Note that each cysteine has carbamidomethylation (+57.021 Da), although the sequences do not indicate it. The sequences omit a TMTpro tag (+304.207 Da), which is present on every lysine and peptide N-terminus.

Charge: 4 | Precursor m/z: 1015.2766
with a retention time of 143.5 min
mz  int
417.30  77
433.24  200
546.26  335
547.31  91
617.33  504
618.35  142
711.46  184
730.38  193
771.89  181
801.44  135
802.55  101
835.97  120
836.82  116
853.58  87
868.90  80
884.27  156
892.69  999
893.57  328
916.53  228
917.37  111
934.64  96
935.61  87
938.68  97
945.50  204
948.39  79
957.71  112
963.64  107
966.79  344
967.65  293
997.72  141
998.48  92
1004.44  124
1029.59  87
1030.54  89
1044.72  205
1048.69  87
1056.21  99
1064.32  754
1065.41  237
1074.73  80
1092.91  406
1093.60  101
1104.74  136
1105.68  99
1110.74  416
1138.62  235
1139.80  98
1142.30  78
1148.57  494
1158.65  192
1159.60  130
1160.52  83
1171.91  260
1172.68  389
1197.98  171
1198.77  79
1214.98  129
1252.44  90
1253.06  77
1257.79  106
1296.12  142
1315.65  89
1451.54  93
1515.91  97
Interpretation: QPQTSVVQNQQQISQQGPIYDEVELDALAEIER, highly likely
Mods: only the fixed ones
Chemical formula: C168[13C]7H282N46[15N]2O62
Theoretical neutral mass: 4057.0565 Da
Precursor mass error: +5.1 ppm
Explained intensity: 51%
Cleavages seen: 18 of 32
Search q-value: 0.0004
Species: Homo sapiens
Order not fixed by the main ion series: P2-V6, N9-I13, S14-Q15, P18-I19, Y20-E22, I31-R33
Fragment matches: 417.30 y3 | 433.24 b1 | 546.26 y4 | 547.31 y4 isotope | 617.33 y5 | 618.35 y5 isotope | 730.38 y6 | 801.44 y7 | 892.69 b13²⁺ | 916.53 y8 | 917.37 y8 isotope | 945.50 b6 | 966.79 y17²⁺ | 1029.59 y9 | 1030.54 y18²⁺ | 1044.72 b7 | 1064.32 b16²⁺ | 1092.91 b17²⁺ | 1158.65 y10 | 1159.60 y10 isotope | 1172.68 b8 | 1197.98 b19²⁺ | 1257.79 y11

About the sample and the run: Biological source: Homo sapiens. For digestion, trypsin was used. The measurements used Orbitrap Fusion as the mass spectrometer and CID for fragmentation. Low-resolution MS/MS; allow 0.5 m/z on fragment masses.